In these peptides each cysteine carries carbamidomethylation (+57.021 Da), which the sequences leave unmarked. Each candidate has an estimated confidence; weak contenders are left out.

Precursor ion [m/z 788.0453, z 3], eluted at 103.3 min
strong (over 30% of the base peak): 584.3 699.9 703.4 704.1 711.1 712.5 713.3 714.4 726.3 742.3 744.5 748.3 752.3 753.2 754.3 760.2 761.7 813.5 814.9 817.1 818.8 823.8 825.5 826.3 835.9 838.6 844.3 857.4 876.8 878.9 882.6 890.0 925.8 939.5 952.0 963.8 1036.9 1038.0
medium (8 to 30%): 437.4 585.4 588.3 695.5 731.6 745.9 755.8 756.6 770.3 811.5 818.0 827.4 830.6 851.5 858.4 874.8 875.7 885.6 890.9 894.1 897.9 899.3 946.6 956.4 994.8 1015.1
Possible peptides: {"VANVEYFPEESSALIEFFDR": "90%"}
Theoretical neutral mass: 2361.1165 Da | Mass error: -1.0 ppm | Share of listed intensity explained: 23% | Protein's organism: Homo sapiens
Explained peaks:
437.4	y3+
584.3	y4+
712.5	b13++
713.3	y5+
770.3	y13++
825.5	b15++
844.3	y14++
890.0	b16++
925.8	y15++
939.5	y7+
963.8	b17++
1036.9	b18++

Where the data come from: The sample is from Homo sapiens. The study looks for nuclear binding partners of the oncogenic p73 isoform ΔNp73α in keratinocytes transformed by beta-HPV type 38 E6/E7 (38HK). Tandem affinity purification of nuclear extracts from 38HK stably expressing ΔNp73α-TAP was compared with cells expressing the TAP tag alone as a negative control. The sample: strain: 38HK (HPV38 E6/E7-transformed keratinocytes); material: nuclear protein extract; extract: tandem affinity purification (IgG then calmodulin). The enzyme used for digestion was trypsin. Instrument: LTQ Orbitrap Elite, CID. Fragment masses are of low resolution, good to about 0.5 m/z.